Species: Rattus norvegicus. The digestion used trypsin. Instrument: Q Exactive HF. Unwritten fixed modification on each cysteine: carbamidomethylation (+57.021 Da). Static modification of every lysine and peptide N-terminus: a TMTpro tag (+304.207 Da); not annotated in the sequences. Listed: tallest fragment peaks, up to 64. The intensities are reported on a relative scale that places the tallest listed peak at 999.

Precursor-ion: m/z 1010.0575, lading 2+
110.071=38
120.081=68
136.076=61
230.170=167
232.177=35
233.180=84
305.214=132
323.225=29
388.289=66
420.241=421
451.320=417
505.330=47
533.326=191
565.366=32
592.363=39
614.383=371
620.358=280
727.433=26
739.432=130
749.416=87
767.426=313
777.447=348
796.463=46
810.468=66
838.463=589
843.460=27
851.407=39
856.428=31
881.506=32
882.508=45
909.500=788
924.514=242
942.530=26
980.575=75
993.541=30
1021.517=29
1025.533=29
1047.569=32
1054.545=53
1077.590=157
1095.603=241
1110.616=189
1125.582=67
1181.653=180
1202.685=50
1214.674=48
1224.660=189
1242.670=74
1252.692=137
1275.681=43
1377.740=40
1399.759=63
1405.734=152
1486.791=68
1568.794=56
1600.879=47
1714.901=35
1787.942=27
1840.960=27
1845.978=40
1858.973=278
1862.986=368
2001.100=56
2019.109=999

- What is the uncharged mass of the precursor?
  That works out to 2018.100 Da: (m/z − 1.00728) × 2.

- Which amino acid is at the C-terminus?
  That is lysine (K).

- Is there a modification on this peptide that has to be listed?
  No.

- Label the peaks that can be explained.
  {"y1+ +K": 451.320, "y2+ +Y": 614.383, "y3+ +Y": 777.447, "y4+ +F": 924.514, "y6+ +VS": 1110.616, "y7+ +A": 1181.653, "y8+ +A": 1252.692, "y9+ +F": 1399.759, "y10+ +S": 1486.791, "b1+ +D": 420.241, "b2+ +L": 533.326, "b3+ +S": 620.358, "b4+ +F": 767.426, "b5+ +A": 838.463, "b6+ +A": 909.500, "b8+ +VS": 1095.603, "b9+ +F": 1242.670, "b10+ +Y": 1405.734, "b11+ +Y": 1568.794, "y5-H2O+": 993.541, "b4-H2O+": 749.416, "b8-H2O+": 1077.590, "b9-H2O+": 1224.660, "a2+": 505.330, "a3+": 592.363, "a4+": 739.432, "a5+": 810.468, "a6+": 881.506, "a9+": 1214.674, "a10+": 1377.740, "precursor+": 2019.109, "imm(F)": 120.081, "imm(Y)": 136.076, "intact tag": 305.214}

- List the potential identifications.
  DLSFAAVSFYYK
Probability: 99%

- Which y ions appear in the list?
  y1, y2, y3, y4, y6, y7, y8, y9 and y10.

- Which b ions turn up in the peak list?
  b1, b2, b3, b4, b5, b6, b8, b9, b10 and b11.

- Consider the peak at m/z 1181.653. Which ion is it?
  At m/z 1181.653: y7+, corresponding to the last 7 residues (AVSFYYK), charge 1+.

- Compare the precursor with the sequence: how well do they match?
  By calculation the m/z is 1010.0578, which means an error of -0.3 ppm.